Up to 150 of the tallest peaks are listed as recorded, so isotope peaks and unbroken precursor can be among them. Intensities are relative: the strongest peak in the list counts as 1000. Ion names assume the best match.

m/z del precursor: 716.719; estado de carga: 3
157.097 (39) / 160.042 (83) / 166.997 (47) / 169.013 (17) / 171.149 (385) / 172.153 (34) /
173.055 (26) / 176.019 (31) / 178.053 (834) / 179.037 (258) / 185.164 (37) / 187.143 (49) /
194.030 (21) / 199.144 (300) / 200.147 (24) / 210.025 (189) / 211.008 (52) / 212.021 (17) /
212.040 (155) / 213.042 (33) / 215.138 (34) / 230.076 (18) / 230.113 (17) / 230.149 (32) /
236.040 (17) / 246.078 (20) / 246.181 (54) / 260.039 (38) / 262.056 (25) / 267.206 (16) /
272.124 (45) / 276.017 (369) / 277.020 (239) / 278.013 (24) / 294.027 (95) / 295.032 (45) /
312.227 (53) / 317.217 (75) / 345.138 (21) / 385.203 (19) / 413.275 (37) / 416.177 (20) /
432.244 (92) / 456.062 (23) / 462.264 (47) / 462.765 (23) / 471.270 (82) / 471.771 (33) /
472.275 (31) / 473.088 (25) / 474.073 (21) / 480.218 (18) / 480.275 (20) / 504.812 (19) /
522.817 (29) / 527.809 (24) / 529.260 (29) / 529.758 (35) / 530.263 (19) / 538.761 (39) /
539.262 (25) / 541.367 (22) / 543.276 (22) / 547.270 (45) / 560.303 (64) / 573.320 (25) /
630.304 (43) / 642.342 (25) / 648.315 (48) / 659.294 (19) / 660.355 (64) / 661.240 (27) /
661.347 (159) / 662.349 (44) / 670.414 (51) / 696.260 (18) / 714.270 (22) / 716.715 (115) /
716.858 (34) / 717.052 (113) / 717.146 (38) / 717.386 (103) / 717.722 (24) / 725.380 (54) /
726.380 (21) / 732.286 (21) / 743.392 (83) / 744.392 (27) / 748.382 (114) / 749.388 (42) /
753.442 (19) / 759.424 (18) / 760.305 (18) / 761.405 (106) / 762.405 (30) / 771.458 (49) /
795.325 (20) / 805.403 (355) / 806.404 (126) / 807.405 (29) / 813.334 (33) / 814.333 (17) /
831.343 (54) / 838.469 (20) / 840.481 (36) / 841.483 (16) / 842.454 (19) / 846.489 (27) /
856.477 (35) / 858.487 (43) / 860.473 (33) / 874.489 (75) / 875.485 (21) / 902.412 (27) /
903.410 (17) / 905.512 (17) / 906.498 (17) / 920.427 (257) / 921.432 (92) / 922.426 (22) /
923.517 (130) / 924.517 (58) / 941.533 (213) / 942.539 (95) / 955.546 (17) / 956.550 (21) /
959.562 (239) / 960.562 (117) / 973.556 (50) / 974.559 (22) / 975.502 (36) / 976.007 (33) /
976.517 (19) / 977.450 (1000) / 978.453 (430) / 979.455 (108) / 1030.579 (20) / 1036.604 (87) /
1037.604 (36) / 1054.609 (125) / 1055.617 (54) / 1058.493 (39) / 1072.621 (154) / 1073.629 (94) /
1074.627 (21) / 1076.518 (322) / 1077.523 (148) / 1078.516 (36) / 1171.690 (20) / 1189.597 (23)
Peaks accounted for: 246.181 is y2 +VK; 317.217 is y3 +A; 432.244 is y4 +D; 560.303 is y5 +Q; 661.347 is y6 +T; 748.382 is y7 +S; 805.403 is y8 +G; 920.427 is y9 +D; 977.450 is y10 +G; 1076.518 is y11 +V; 538.761 is y11(2+); 1189.597 is y12 +I; 975.502 is y19(2+); 199.144 is b2 +VV; 312.227 is b3 +L; 413.275 is b4 +T; 541.367 is b5 +K; 670.414 is b6 +E; 771.458 is b7 +T; 858.487 is b8 +S; 480.275 is b9(2+) +T; 1072.621 is b10 +I; 1171.690 is b11 +V; 543.276 is y5-NH3; 902.412 is y9-H2O; 480.218 is y10-H2O(2+); 529.758 is y11-H2O(2+); 753.442 is b7-H2O; 840.481 is b8-H2O; 941.533 is b9-H2O; 471.270 is b9-H2O(2+); 1054.609 is b10-H2O; 527.809 is b10-H2O(2+); 171.149 is a2; 716.715 is p(3+); 157.097 is int VG; 173.055 is int GD; 187.143 is int LT-CO; 215.138 is int LT; 230.076 is int GDG; 230.113 is int TQ; 230.149 is int TK; 272.124 is int VGD; 345.138 is int TQD; 416.177 is int TQDA; 472.275 is int LTKE; 172.153 is a2 M+1; 200.147 is b2 M+1; 471.771 is b9-H2O(2+) M+1; 530.263 is y11-H2O(2+) M+1; 539.262 is y11(2+) M+1; 662.349 is y6 M+1; 717.052 is p(3+) M+1; 717.386 is p(3+) M+2; 717.722 is p(3+) M+3; 749.388 is y7 M+1; 806.404 is y8 M+1; 807.405 is y8 M+2; 841.483 is b8-H2O M+1; 903.410 is y9-H2O M+1; 921.432 is y9 M+1; 942.539 is b9-H2O M+1; 976.007 is y19(2+) M+1; 976.517 is y19(2+) M+2; 978.453 is y10 M+1; 979.455 is y10 M+2; 1055.617 is b10-H2O M+1; 1073.629 is b10 M+1; 1074.627 is b10 M+2; 1077.523 is y11 M+1
Proposed peptide: VVLTKETSTIVGDGSTQDAVK
Certainty: 99%
Modified residues: none; Bonds covered: 18 of 20; Species: Arabidopsis thaliana; Neutral mass: 2147.135 Da

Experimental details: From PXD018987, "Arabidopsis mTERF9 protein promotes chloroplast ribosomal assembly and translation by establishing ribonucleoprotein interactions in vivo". Taxon: Arabidopsis thaliana. The study defines the in vivo protein interactome of the chloroplast mTERF9 protein in Arabidopsis by co-immunoprecipitation followed by mass spectrometry. Immunoprecipitates from the mTERF9 bait line are compared with wild-type controls, each in triplicate and each done in two conditions, coded as with and without (probably RNase treatment). Proteins were digested with trypsin. Instrument: Q Exactive.